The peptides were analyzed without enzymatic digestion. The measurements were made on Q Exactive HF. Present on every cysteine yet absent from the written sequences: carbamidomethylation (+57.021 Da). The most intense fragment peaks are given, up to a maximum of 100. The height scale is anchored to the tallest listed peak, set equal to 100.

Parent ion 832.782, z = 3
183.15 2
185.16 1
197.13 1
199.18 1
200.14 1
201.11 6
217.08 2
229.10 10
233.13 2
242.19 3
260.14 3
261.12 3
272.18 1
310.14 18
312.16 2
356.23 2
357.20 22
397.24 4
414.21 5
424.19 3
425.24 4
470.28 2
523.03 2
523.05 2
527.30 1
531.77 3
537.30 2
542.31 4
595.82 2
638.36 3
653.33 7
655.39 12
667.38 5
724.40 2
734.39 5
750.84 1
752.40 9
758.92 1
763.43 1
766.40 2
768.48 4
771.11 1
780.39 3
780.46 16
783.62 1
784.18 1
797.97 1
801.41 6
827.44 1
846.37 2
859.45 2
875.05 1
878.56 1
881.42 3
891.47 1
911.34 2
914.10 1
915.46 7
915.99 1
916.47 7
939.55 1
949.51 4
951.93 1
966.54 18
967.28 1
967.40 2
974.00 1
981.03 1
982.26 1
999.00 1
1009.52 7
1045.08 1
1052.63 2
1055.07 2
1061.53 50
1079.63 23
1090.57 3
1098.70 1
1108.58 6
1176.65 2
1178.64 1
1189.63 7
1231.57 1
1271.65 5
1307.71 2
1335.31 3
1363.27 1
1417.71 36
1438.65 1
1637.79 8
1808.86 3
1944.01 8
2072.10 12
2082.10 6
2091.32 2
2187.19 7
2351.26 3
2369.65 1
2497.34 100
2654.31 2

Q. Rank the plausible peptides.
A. [Gln->pyro-Glu]-QSIIKNIWIPMKPYYTKVYQ [0.99]

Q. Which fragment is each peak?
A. y_2 at 310.14, y_4 at 537.30, y_5 at 638.36, y_6 at 801.41, y_8 at 1061.53, y_9 at 1189.63, y_11 at 1417.71, y_15 at 1944.01, y_16 at 2072.10, b_3 at 312.16, b_4 at 425.24, b_6 at 667.38, b_7 at 780.46, b_8 at 966.54, b_9 at 1079.63, b_11 at 1307.71, b_18 at 2187.19, b_7-NH3 at 763.43, b_8-NH3 at 949.51, a_4 at 397.24, internal IKN at 356.23, internal PMK at 357.20, internal NIW at 414.21, internal PYY at 424.19, internal IPMK at 470.28, internal NIWI at 527.30, internal KNIW at 542.31, internal PYYTK at 653.33, internal PYYTKV at 752.40

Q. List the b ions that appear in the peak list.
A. b3, b4, b6, b7, b8, b9, b11 and b18.

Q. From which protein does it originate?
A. ATP synthase F(0) complex subunit j, mitochondrial (ATP5MJ, P56378), residues 3 to 22.

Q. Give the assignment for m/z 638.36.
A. At m/z 638.36: y_5, corresponding to the last 5 residues (TKVYQ), charge 1+.